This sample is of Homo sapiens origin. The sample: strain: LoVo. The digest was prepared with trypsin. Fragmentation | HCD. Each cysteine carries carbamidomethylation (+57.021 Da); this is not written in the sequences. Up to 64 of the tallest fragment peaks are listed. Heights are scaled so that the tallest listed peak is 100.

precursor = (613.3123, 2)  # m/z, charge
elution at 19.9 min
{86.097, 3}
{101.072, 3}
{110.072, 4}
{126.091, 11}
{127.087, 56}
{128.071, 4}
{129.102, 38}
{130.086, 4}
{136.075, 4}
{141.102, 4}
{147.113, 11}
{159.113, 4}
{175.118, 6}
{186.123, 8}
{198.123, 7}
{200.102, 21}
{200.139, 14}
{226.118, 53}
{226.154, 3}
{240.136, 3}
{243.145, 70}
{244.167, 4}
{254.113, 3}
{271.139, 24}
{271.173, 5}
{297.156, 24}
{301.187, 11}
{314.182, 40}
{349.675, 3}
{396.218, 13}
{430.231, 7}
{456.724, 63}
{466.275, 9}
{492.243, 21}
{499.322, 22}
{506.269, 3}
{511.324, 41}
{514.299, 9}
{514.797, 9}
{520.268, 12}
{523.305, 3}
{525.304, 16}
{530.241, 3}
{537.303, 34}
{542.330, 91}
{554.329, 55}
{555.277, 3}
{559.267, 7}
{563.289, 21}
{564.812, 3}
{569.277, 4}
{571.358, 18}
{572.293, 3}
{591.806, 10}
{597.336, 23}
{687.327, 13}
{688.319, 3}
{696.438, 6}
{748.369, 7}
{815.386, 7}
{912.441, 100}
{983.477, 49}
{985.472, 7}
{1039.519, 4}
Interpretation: [+43.0058]-AKAPQQEEGPK - very strong, 98%
PTMs: carbamylation on the N-terminus | Formula: C51H84N16O19 | Calculated monoisotopic mass: 1224.6099 Da | Share of listed intensity explained: 47% | Bonds covered: 9 of 10 | From protein: General transcription factor IIF subunit 1 (GTF2F1, P35269) | Species: Homo sapiens | Order not fixed by the main ion series: A1-K2
Peak labels: 101.072 is imm(Q); 129.102 is y1-H2O; 130.086 is y1-NH3; 147.113 is y1; 200.139 is internal KA; 226.118 is b2-NH3; 226.154 is y2-H2O; 243.145 is b2; 244.167 is y2; 297.156 is b3-NH3; 301.187 is y3; 314.182 is b3; 430.231 is y4; 456.724 is y8++; 492.243 is y9++; 559.267 is y5; 687.327 is y6; 815.386 is y7; 912.441 is y8; 983.477 is y9